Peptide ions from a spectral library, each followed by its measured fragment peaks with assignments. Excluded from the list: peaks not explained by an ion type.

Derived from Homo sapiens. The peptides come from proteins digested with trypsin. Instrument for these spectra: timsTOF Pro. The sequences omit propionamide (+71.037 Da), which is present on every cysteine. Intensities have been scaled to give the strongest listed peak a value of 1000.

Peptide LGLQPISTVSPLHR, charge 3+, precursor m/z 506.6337
(305.179,123) "y5^2"
(425.266,180) "y3"
(522.316,661) "y4"
(608.842,206) "y11-18^2"
(609.348,1000) "y5"
(708.415,521) "y6"
(792.446,84) "b8-18"
(809.469,294) "y7"
(810.460,118) "b8"
(878.489,80) "y8-18"
(896.493,738) "y8"
(1009.576,239) "y9"
(1106.626,249) "y10"
Chance of being right: 99%

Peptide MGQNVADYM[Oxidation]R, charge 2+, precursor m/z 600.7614
(317.127,88) "b3"
(399.201,52) "internal-GQNV"
(403.175,79) "a4"
(414.143,118) "b4-17"
(431.169,69) "b4"
(468.191,100) "y3-17"
(485.218,239) "y3"
(497.726,106) "y8-18^2"
(512.227,81) "b5-18"
(526.730,51) "y9-17^2"
(536.247,301) "y4-64"
(592.255,66) "precursor-17^2"
(607.285,555) "y5-64"
(671.283,1000) "y5"
(706.352,204) "y6-64"
(770.347,224) "y6"
(867.361,76) "y7-17"
(884.392,265) "y7"
(1005.477,109) "y9-64"
(1069.472,173) "y9"
Chance of being right: 99%

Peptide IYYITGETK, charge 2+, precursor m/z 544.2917
(230.149,54) "y2-18"
(248.163,98) "y2"
(249.163,69) "a2"
(277.154,123) "b2"
(288.118,78) "internal-TGE"
(389.166,60) "internal-TGET"
(434.225,291) "y4"
(440.220,190) "b3"
(517.267,157) "y5-18"
(535.273,639) "y5"
(541.265,42) "internal-YYIT"
(630.352,116) "y6-18"
(648.358,597) "y6"
(793.406,49) "y7-18"
(811.419,1000) "y7"
(974.479,321) "y8"
Chance of being right: 99%